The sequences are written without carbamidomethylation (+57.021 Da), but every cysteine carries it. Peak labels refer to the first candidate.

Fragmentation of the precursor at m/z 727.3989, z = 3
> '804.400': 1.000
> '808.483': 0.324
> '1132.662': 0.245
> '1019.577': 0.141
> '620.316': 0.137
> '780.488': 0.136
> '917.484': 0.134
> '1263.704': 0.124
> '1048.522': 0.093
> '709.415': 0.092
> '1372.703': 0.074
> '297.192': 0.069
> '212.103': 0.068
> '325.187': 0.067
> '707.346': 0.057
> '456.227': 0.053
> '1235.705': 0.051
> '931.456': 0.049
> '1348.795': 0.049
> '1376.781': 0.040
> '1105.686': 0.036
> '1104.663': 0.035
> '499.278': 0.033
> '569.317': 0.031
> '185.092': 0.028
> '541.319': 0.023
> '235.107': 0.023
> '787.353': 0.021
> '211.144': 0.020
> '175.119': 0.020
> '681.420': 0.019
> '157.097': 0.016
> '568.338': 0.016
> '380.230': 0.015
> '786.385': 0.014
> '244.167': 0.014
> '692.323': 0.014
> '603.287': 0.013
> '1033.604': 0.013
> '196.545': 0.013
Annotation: y1 +R = 175.119, y5 = 620.316, y6 +S = 707.346, y7 +P = 804.400, y8 +L = 917.484, y9 +M = 1048.522, y13 = 1372.703, b4 = 499.278, b6 +PL = 709.415, b7 +V = 808.483, b10 +PGG = 1019.577, b11 +L = 1132.662, b12 +M = 1263.704, b13 +L = 1376.781, y5-NH3 = 603.287, y7-H2O = 786.385, a6 = 681.420, a7 = 780.488, a11 = 1104.663, a12 = 1235.705, a13 = 1348.795, internal VG = 157.097, internal PS = 185.092, internal PL = 211.144, internal PN = 212.103, internal AY = 235.107, internal PGGL = 325.187, internal PGGLM = 456.227
Putative peptide: RVGWPLVPGGLMLPSPNAYR
Confidence: 0.99
Calculated mass: 2179.1724 Da
Bonds covered: 10 of 19
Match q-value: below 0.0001
Organism: Sordaria macrospora
Order not fixed by the main ion series: R1-W4, P5-L6, P8-G10, P16-Y19

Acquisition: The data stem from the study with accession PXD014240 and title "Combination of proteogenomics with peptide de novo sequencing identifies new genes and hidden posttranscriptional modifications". This sample is of Sordaria macrospora origin. Experimental condition: strain: R19027 (wild type); genotype: wild type; genome: PRJNA391581; material: mycelium; time: 7 days; medium: BMM liquid medium; method: trypsin digestion, pH 8. Proteolytic enzyme: trypsin.